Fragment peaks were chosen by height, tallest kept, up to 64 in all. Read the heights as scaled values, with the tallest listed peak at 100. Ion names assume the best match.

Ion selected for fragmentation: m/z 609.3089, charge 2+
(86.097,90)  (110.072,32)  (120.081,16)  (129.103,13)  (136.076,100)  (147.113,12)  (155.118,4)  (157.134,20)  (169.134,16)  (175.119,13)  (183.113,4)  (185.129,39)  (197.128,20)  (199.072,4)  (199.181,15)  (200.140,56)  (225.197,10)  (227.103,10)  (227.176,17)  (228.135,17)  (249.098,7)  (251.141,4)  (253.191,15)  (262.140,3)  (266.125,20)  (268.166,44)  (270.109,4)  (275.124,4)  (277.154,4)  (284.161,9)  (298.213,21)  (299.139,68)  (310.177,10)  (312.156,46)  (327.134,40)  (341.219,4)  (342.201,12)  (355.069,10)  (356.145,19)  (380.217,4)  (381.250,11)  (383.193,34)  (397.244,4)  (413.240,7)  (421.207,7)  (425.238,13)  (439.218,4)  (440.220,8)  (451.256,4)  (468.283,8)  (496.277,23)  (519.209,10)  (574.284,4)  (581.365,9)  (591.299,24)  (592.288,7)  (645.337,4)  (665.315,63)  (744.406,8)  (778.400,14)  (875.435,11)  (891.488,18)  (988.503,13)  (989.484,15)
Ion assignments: {"86.097": "imm L/I", "129.103": "y1-H2O", "136.076": "imm Y", "147.113": "y1", "299.139": "a2", "310.177": "y2", "327.134": "b2", "356.145": "internal PEE", "421.207": "y3-H2O", "439.218": "y3", "440.220": "b3", "519.209": "internal PEEY", "665.315": "y5", "778.400": "y6", "891.488": "y7"}
Sequence: YYLLPEEYK (99%)
Chemical formula: C60H84N10O17 | Precursor neutral mass: 1216.603 Da

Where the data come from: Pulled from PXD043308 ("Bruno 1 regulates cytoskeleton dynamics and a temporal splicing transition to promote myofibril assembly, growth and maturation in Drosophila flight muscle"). Source organism: Drosophila melanogaster. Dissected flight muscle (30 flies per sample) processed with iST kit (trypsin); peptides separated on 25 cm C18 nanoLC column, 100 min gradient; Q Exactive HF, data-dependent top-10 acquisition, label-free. Sample conditions: material: flight muscle. Digestion was done with trypsin. MS2 spectra: HCD, acquired on Q Exactive HF.